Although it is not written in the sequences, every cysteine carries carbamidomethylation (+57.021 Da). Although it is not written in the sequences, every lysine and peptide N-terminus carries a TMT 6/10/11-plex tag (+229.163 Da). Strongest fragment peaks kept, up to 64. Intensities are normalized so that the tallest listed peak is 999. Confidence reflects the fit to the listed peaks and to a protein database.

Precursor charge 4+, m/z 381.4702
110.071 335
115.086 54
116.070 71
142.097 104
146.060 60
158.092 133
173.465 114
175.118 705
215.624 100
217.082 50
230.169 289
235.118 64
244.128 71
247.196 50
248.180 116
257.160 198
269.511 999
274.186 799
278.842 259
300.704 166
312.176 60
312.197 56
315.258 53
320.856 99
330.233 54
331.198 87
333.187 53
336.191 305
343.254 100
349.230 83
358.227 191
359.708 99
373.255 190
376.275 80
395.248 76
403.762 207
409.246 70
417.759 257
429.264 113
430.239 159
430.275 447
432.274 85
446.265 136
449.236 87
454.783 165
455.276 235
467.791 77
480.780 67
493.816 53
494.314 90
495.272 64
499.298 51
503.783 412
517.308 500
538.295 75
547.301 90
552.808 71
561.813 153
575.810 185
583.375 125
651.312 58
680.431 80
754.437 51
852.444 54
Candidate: ITRPHGN[Deamidated]SGVVR
Match probability: 99%
Alternatives: n/a
Mods: deamidation on N7
Molecular formula: C62[13C]4H112N21[15N]O19
Calculated mass: 1521.8579 Da
Error: -4.0 ppm
Bonds covered: 9 of 11
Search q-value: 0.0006
Source protein: 60S ribosomal protein l33-like protein (CTHT_0057640, G0SCL3)
Protein positions: 73-84
Species: Chaetomium thermophilum
Neutral mass: 1521.852 Da
Identified fragments:
175.118  y1
274.186  y2
373.255  y3
430.275  y4
517.308  y5
343.254  b1
300.704  b3²⁺
349.230  b4²⁺
417.759  b5²⁺
278.842  b5³⁺
503.783  b7²⁺
336.191  b7³⁺
547.301  b8²⁺
575.810  b9²⁺
158.092  y1-NH3
257.160  y2-NH3
499.298  y5-H2O
583.375  b3-NH3
680.431  b4-NH3
409.246  b5-NH3²⁺
495.272  b7-NH3²⁺
538.295  b8-H2O²⁺
315.258  a1
235.118  internal-PH
244.128  internal-SGV
110.071  imm H
230.169  intact tag

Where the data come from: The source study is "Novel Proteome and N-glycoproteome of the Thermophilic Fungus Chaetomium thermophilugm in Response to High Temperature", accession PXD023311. Origin (species): Thermochaetoides thermophila. Recorded for this sample: strain: CGMCC 3.17990; material: mycelium; medium: CCM medium; time: 3 days growth; temperature: 30, 50 and 55 °C mixed in one TMT set; fraction: 17. Proteins were digested with trypsin. MS2 spectra: HCD, acquired on Q Exactive Plus.